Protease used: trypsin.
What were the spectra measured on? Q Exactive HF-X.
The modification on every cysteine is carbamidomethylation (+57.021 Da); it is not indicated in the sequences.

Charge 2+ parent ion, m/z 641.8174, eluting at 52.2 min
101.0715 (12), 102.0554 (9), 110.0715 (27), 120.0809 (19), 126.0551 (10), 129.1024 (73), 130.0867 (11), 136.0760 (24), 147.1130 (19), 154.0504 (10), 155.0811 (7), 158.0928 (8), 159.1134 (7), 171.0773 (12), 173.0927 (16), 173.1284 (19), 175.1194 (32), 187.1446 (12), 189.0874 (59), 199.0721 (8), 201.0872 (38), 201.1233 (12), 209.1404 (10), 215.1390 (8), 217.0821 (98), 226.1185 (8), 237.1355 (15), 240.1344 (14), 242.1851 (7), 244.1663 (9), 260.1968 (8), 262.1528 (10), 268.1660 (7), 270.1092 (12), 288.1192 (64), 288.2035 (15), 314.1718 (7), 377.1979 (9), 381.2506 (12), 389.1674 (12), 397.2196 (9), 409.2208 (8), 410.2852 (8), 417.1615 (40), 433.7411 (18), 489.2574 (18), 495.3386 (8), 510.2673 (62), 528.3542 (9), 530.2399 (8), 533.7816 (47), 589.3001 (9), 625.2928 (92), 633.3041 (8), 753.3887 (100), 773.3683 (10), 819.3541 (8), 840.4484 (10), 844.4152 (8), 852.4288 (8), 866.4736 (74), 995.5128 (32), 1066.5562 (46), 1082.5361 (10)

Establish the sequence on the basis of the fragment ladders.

The precursor is at m/z 641.8174, its charge is 2+, and its neutral mass is 1281.620 Da.

For the y series, read from the C-terminus and start from water plus a proton (19.018):
y1 175.1194: +156.1016 = R
y2 262.1528: +87.0334 = S
y3 409.2208: +147.0680 = F
y4 510.2673: +101.0465 = T
y5 625.2928: +115.0255 = D
y6 753.3887: +128.0959 = K
y7 866.4736: +113.0849 = L/I
y8 995.5128: +129.0392 = E
y9 1066.5562: +71.0434 = A
From the final y ion to the whole peptide (MH+): 216.07 = a gap, perhaps D + T, or E + S

Take a proton (1.007) as the start and read the b series from the N-terminus:
b2 217.0821: +216.0748 = a gap, perhaps D + T, or E + S
b3 288.1192: +71.0371 = A
b4 417.1615: +129.0423 = E
b? 773.3683: +356.2068 = a gap, left open

Putting the steps together: [216.0748]AELKDTFSR. This is not a full sequence. L = Leu or Ile.

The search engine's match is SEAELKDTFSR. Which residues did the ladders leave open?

Gap 216.0748 -> SE (216.075)
The whole peptide comes to 1281.620 Da, against 1281.620 measured.

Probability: 99%
Annotated peaks:
753.3887: y6
217.0821: b2
625.2928: y5
866.4736: y7
288.1192: b3
510.2673: y4
189.0874: a2
533.7816: y9++
1066.5562: y9
417.1615: b4
201.0872: int(EA)
175.1194: y1
995.5128: y8
120.0809: immonium F
433.7411: y7++
489.2574: y8-H2O++
173.0927: int(EA-CO)
389.1674: a4
270.1092: b3-H2O
262.1528: y2
773.3683: b7
589.3001: y10-H2O++
377.1979: y6++
102.0554: immonium E
199.0721: b2-H2O
158.0928: y1-NH3
633.3041: precursor-NH3++
409.2208: y3
242.1851: int(LK)
314.1718: int(AEL)